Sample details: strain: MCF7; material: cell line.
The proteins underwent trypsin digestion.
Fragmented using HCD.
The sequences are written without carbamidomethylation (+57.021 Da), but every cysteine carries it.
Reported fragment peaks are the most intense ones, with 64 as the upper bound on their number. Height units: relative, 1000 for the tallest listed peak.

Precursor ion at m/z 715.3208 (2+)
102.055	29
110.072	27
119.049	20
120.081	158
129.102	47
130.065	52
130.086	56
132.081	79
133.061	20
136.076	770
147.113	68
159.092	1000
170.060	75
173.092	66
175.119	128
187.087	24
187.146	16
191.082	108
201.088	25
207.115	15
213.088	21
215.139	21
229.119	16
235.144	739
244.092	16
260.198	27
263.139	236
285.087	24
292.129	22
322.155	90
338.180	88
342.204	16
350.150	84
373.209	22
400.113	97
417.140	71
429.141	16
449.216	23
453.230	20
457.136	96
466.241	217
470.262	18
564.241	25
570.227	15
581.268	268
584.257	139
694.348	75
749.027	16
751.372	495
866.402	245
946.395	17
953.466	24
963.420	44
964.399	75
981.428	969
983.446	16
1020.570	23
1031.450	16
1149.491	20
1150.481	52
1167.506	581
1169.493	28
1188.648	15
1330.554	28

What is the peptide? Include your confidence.
VYWN[+0.9840]DGLDQYR, 99%

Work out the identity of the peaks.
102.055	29 [n/a]
110.072	27 [n/a]
119.049	20 [n/a]
120.081	158 [n/a]
129.102	47 [n/a]
130.065	52 [n/a]
130.086	56 [n/a]
132.081	79 [n/a]
133.061	20 [n/a]
136.076	770 [Imm-Y]
147.113	68 [n/a]
159.092	1000 [Imm-W]
170.060	75 [n/a]
173.092	66 [n/a]
175.119	128 [y1]
187.087	24 [n/a]
187.146	16 [n/a]
191.082	108 [n/a]
201.088	25 [n/a]
207.115	15 [n/a]
213.088	21 [n/a]
215.139	21 [n/a]
229.119	16 [LD internal]
235.144	739 [a2]
244.092	16 [DQ internal]
260.198	27 [n/a]
263.139	236 [b2]
285.087	24 [n/a]
292.129	22 [QY internal]
322.155	90 [YW-CO internal]
338.180	88 [y2]
342.204	16 [n/a]
350.150	84 [YW internal]
373.209	22 [n/a]
400.113	97 [n/a]
417.140	71 [WN[+0.9840]D internal]
429.141	16 [n/a]
449.216	23 [b3]
453.230	20 [n/a]
457.136	96 [n/a]
466.241	217 [y3]
470.262	18 [n/a]
564.241	25 [b4]
570.227	15 [n/a]
581.268	268 [y4]
584.257	139 [y9++]
694.348	75 [y5]
749.027	16 [n/a]
751.372	495 [y6]
866.402	245 [y7]
946.395	17 [b8-H2O]
953.466	24 [n/a]
963.420	44 [y8-H2O]
964.399	75 [b8]
981.428	969 [y8]
983.446	16 [n/a]
1020.570	23 [n/a]
1031.450	16 [n/a]
1149.491	20 [y9-H2O]
1150.481	52 [y9-NH3]
1167.506	581 [y9]
1169.493	28 [n/a]
1188.648	15 [n/a]
1330.554	28 [n/a]

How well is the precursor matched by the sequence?
Theoretical m/z = 715.3228, thus error = -2.8 ppm.

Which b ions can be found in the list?
b2, b3, b4 and b8.